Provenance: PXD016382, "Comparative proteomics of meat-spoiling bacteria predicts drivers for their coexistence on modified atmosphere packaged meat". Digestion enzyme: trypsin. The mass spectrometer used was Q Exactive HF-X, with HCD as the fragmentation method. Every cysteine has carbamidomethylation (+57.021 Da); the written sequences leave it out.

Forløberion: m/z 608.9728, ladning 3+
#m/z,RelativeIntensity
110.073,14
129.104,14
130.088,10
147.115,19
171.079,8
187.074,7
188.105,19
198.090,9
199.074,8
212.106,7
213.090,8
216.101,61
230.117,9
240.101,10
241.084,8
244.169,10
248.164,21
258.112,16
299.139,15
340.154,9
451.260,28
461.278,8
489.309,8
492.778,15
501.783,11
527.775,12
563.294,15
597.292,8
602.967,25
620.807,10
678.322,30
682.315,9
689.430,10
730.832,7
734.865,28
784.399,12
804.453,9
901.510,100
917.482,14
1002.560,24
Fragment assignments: {"147.115": "y1", "248.164": "y2", "461.278": "y4", "917.482": "y8", "527.775": "y9++", "563.294": "y10++", "620.807": "y11++", "678.322": "y12++", "734.865": "y13++", "784.399": "y14++", "258.112": "b2", "129.104": "y1-H2O", "130.088": "y1-NH3", "240.101": "b2-H2O", "241.084": "b2-NH3", "340.154": "b3-NH3", "682.315": "b6-H2O", "730.832": "b13-H2O++", "230.117": "a2", "602.967": "prec-H2O+++", "187.074": "internal-DA", "110.073": "Imm-H"}
Candidate: QEVLDDAHNQVDNVTK (99%)
PTMs: none
Calculated monoisotopic mass: 1823.8650 Da
Explained intensity: 46%
Bonds covered: 10 of 15
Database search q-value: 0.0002
Protein: DNA-directed RNA polymerase subunit beta' (rpoC, A0AAW9JXY1)
Protein positions: 677-692
Protein's organism: Carnobacterium maltaromaticum
Observed mass: 1823.897 Da
Probable second peptide in the scan: NTTPDSLTLQK, 2+, precursor 609.33. Ions: b2 216.101, y4 489.309, y6 689.430, y7 804.453, y8 901.510, y9 1002.560